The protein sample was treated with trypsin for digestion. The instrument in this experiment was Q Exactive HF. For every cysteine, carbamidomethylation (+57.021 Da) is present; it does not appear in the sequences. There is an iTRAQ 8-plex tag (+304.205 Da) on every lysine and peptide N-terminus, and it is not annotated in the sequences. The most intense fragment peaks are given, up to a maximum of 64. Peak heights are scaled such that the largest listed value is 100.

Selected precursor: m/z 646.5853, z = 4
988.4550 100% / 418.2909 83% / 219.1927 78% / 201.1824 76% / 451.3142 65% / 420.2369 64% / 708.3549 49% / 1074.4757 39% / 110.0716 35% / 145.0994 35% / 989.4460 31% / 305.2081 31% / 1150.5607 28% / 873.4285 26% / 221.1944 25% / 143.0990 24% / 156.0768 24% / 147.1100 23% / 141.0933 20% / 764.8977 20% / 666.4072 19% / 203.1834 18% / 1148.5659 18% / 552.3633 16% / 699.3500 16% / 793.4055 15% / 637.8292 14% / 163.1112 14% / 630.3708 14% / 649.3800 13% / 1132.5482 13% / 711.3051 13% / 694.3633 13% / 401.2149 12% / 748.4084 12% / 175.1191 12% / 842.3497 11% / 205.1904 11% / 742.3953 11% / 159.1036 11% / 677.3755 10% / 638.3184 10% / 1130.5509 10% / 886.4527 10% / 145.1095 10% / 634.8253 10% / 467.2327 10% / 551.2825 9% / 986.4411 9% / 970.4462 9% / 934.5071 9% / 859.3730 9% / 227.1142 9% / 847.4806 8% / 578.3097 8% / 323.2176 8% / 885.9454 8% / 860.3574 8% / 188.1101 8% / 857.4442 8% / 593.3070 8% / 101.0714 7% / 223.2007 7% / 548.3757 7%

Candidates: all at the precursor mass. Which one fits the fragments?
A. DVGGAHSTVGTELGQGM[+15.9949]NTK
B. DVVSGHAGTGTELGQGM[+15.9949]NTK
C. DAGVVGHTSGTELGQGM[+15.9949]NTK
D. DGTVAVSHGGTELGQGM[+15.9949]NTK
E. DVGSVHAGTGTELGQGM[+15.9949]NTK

Select D (DGTVAVSHGGTELGQGM[+15.9949]NTK). Matched b and y ion counts: 10 for A, 10 for B, 10 for C, 15 for D and 10 for E.

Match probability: 99%
Interpreted peaks:
| m/z | ion |
|---|---|
| 101.0714 | imm(Q) |
| 110.0716 | imm(H) |
| 420.2369 | b1 |
| 451.3142 | y1 |
| 552.3633 | y2 |
| 578.3097 | b3 |
| 593.3070 | b10^2 |
| 634.8253 | b11-H2O^2 |
| 649.3800 | y3-NH3 |
| 666.4072 | y3 |
| 677.3755 | b4 |
| 699.3500 | b12-H2O^2 |
| 708.3549 | b12^2 |
| 748.4084 | b5 |
| 764.8977 | b13^2 |
| 793.4055 | b14^2 |
| 847.4806 | b6 |
| 857.4442 | b15^2 |
| 885.9454 | b16^2 |
| 886.4527 | b16^2 M+1 |
| 934.5071 | b7 |